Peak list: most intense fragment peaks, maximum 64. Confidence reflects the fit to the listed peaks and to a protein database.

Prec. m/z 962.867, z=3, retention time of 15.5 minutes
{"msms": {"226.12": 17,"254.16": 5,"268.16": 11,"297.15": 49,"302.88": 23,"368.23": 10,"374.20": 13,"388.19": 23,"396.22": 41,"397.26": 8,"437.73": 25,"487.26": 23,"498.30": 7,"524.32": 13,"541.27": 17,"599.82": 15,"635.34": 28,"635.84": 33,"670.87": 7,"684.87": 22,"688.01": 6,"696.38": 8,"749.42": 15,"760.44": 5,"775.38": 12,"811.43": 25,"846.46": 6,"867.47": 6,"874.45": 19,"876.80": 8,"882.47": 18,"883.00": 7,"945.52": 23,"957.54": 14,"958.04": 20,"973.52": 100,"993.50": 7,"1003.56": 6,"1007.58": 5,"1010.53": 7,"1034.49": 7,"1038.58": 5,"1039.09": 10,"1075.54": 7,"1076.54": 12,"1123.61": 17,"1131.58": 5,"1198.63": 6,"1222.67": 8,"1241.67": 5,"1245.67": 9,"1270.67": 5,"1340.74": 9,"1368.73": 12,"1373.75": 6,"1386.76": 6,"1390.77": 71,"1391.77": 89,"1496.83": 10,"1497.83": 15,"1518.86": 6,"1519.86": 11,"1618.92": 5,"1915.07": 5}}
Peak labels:
397.26  y3
498.30  y4
811.43  y7
882.47  y8
1010.53  y9
1123.61  y10
1222.67  y11
1390.77  y13
1518.86  y14
957.54  y18(2+)
254.16  b2
541.27  b5
775.38  b7
388.19  b7(2+)
874.45  b8
437.73  b8(2+)
973.52  b9
487.26  b9(2+)
1198.63  b11
599.82  b11(2+)
635.34  b12(2+)
1368.73  b13
684.87  b13(2+)
1496.83  b14
1038.58  b20(2+)
1245.67  b24(2+)
993.50  y9-NH3
1373.75  y13-NH3
846.46  a8
945.52  a9
1340.74  a13
226.12  int(PQ)
268.16  int(PAV)
297.15  int(PQA)
396.22  int(VPQA)
524.32  int(PQAVK)
635.84  b12(2+)+i
958.04  y18(2+)+i
1039.09  b20(2+)+i
1391.77  y13+i
1497.83  b14+i
Putative peptide: RPASEPHVVPQAVKPAVIQAPSETHIK (confidence 0.99)
Modified residues: none
Matched intensity: 82%
Protein: Titin (Ttn, A2ASS6)
Species: Mus musculus

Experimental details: Sample species: Mus musculus. The sample: genotype: wild type; treatment: anti-MCCA antibody pull-down. Proteins were proteolysed with trypsin. Fragmentation: HCD; instrument: Q Exactive.